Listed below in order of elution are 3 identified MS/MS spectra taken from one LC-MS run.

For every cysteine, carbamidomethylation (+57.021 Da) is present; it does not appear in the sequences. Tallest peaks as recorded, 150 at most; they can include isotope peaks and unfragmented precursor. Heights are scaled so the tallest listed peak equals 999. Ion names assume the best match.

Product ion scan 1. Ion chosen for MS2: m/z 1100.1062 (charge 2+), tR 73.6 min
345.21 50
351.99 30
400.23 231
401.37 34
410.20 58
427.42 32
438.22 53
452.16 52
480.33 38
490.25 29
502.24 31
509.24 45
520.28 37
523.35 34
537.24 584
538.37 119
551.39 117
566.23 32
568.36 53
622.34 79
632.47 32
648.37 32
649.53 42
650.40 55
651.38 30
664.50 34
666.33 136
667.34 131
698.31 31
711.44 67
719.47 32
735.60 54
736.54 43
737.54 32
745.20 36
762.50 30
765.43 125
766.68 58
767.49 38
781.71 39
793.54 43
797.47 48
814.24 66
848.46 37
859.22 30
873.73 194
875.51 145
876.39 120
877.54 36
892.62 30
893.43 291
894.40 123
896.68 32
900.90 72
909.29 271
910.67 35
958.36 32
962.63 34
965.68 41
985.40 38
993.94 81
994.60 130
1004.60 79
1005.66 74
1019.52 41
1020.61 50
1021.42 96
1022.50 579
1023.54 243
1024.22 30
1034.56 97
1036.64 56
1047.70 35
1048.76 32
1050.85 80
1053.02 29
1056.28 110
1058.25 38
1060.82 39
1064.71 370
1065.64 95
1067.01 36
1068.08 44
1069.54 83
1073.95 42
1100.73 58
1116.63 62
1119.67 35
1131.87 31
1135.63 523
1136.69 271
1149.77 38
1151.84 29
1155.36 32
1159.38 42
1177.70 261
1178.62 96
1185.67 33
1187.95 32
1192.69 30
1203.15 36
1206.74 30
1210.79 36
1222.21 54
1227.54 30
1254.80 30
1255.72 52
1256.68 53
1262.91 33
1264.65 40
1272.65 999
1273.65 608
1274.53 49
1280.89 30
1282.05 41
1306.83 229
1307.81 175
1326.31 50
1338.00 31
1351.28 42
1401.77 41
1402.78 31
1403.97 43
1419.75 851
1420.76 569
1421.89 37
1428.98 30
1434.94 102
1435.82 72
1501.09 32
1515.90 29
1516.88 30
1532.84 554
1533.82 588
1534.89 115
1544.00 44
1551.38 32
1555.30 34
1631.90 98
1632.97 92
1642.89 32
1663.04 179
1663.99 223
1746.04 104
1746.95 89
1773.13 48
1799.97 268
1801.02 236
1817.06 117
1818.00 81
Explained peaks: 1272.65: y10, 1419.75: y11, 1273.65: y10 M+1, 1533.82: b14, 537.24: y4, 1022.50: y8, 1420.76: y11 M+1, 1532.84: y12, 1135.63: y9, 1064.71: b10, 893.43: y7, 909.29: y15(2+), 1136.69: y9 M+1, 1799.97: b16, 1177.70: b11, 1023.54: y8 M+1, 1801.02: b16 M+1, 400.23: y3, 1306.83: b12, 1663.99: b15 M+1, 873.73: y14(2+), 1663.04: b15, 1307.81: b12 M+1, 875.51: y7-H2O, 666.33: y5, 765.43: y6, 894.40: y7 M+1, 538.37: y4 M+1, 1817.06: y15, 551.39: b6-NH3, 1534.89: b14 M+1, 1746.04: y14, 1434.94: b13, 1631.90: y13, 1178.62: b11 M+1, 1065.64: b10 M+1, 1632.97: y13 M+1, 1746.95: y14 M+1, 1818.00: y15 M+1, 993.94: y17(2+), 1050.85: y18(2+), 1435.82: b13 M+1, 1036.64: a10, 650.40: b7-NH3, 568.36: b6, 1401.77: y11-H2O, 520.28: y4-NH3, 1047.70: b10-NH3, 401.37: y3 M+1, 648.37: y5-H2O, 651.38: b7-NH3 M+1, 762.50: b8-H2O, 1516.88: b14-NH3, 1515.90: b14-H2O
Best candidate: VLGIANVLFHLEQVEHPQR, secure
Monoisotopic mass: 2198.1960 Da; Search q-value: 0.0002; Organism: Mus musculus

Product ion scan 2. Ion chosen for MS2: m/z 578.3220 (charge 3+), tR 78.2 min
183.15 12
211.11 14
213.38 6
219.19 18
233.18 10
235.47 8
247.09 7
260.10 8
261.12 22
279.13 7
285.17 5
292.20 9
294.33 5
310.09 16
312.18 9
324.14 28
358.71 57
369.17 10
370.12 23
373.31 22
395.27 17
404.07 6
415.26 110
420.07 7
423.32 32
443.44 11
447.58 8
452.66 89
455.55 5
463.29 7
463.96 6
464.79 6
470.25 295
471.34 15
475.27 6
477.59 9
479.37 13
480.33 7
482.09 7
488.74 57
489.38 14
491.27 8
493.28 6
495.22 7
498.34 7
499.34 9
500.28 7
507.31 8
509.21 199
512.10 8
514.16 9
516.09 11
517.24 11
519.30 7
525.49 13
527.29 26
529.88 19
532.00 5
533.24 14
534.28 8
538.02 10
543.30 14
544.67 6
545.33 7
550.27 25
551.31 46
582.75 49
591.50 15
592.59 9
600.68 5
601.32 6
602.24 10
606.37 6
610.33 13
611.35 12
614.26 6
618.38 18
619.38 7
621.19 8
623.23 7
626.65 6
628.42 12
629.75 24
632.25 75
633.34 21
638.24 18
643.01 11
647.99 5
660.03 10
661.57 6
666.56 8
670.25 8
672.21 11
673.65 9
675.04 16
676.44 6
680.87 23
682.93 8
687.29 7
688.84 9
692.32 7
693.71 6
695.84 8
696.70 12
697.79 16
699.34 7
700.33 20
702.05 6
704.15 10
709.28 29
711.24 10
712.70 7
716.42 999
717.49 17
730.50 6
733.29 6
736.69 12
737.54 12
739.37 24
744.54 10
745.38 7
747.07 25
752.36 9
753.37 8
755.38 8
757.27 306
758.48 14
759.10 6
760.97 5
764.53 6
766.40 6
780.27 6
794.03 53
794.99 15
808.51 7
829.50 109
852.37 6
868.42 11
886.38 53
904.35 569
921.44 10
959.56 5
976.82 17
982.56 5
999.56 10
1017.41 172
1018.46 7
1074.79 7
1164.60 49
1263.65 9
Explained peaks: 716.42: y6, 904.35: b9, 757.27: b8, 470.25: y4, 509.21: b6-H2O or b10(2+), 1017.41: b10, 415.26: y7(2+), 829.50: y7, 452.66: b9(2+), 632.25: b12(2+), 488.74: y8(2+), 358.71: y6(2+), 886.38: b9-H2O, 794.03: b15(2+), 1164.60: b11, 582.75: b11(2+), 551.31: y5-H2O, 527.29: b6, 739.37: b8-H2O, 370.12: b8-H2O(2+), 680.87: b13(2+), 373.31: y3, 717.49: y6 M+1, 471.34: y4 M+1, 1018.46: b10 M+1
Best candidate: DPVGGTTEFLFVPLIK, secure
Monoisotopic mass: 1731.9447 Da; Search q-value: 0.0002

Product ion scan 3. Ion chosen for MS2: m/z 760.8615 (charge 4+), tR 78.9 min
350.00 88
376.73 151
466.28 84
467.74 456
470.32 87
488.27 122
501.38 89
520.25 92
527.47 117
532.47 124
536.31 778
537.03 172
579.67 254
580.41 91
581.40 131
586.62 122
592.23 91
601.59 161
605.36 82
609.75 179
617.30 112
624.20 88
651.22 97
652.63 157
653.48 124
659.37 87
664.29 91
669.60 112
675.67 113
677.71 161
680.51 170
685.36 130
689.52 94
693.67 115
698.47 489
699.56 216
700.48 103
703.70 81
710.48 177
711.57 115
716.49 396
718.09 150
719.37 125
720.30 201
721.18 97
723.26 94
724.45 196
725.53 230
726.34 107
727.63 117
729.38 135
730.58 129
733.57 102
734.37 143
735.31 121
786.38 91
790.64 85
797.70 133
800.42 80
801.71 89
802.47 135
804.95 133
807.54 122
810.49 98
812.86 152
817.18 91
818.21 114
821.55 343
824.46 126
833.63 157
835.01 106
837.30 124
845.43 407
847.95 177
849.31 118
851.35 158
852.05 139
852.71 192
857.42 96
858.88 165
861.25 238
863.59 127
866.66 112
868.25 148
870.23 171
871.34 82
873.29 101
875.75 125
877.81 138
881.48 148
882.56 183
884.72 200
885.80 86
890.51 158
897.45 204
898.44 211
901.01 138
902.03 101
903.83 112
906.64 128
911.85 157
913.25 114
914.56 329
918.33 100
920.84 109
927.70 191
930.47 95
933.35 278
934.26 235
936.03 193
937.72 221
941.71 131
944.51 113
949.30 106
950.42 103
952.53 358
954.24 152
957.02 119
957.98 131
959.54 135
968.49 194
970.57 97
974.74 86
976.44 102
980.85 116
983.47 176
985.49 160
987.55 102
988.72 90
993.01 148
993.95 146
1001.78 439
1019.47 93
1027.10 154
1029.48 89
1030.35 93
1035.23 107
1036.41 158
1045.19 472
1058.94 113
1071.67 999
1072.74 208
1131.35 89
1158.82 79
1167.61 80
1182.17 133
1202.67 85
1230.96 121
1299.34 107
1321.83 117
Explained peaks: 1071.67: y9, 536.31: y9(2+), 698.47: y6, 1045.19: y17(2+), 1001.78: y16(2+), 845.43: y7, 952.53: b9, 821.55: b8-H2O, 699.56: y6 M+1, 1072.74: y9 M+1, 985.49: b17(2+), 488.27: y4 or b5-H2O, 1321.83: y11, 944.51: y15(2+), 974.74: y8, 1158.82: y10
Best candidate: FSSPSFVSISNDCYQYSPEFPLDILK, probable
Monoisotopic mass: 3039.4212 Da; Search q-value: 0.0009; Organism: Mus musculus

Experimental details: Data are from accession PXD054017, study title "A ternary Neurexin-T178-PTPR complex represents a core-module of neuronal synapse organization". The study covers Mus musculus and Rattus norvegicus. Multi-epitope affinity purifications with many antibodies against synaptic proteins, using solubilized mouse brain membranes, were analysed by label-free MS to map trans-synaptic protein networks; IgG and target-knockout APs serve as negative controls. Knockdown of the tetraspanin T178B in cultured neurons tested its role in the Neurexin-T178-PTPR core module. Protease used: trypsin. MS2 resolution: low (0.5 m/z tolerance).